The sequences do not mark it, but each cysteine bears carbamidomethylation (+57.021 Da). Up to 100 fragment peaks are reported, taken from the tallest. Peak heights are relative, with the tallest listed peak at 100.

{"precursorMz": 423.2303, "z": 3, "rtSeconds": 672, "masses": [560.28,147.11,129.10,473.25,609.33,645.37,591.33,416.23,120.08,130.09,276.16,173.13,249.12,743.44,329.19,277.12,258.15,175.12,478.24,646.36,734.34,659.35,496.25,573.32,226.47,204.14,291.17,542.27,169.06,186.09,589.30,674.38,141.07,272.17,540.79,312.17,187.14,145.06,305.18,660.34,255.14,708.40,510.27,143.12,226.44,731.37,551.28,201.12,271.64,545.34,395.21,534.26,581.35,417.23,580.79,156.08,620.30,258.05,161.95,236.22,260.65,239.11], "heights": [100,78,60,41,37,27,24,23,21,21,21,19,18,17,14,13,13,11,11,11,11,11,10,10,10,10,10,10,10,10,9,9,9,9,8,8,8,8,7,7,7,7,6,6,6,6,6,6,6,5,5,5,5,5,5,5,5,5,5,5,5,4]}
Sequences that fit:
  VGHTTLVSGSGPR (99%)
Elemental formula: C53H90N18O18 | Theoretical neutral mass: 1266.6680 Da | Precursor mass error: +0.8 ppm | Explained intensity: 47% | Bond coverage: 9 of 12 | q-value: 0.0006 | Residues the ladder does not order: V1-T4
Labelled peaks:
m/z 175.12: y1
m/z 272.17: y2
m/z 329.19: y3
m/z 416.23: y4
m/z 473.25: y5
m/z 560.28: y6
m/z 659.35: y7
m/z 395.21: b4
m/z 496.25: b5
m/z 609.33: b6
m/z 708.40: b7
m/z 255.14: y2-NH3
m/z 312.17: y3-NH3
m/z 542.27: y6-H2O
m/z 271.64: y6-H2O++
m/z 478.24: b5-H2O
m/z 591.33: b6-H2O
m/z 129.10: a2
m/z 581.35: a6
m/z 417.23: precursor-H2O+++
m/z 145.06: int. SG

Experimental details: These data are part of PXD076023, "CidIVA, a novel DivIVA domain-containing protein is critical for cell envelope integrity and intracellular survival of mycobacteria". The study examines the function of DivIVA-domain proteins of Mycobacterium smegmatis, here the interaction partners of Msm5083 in lipid biogenesis. Anti-FLAG immunoprecipitates from a strain expressing 3XFLAG-tagged Msm5083 and from a control strain carrying the empty 3XFLAG vector, both grown 12 h, were compared in four biological replicates each. The peptides come from proteins digested with trypsin. Acquisition: HCD on orbitrap.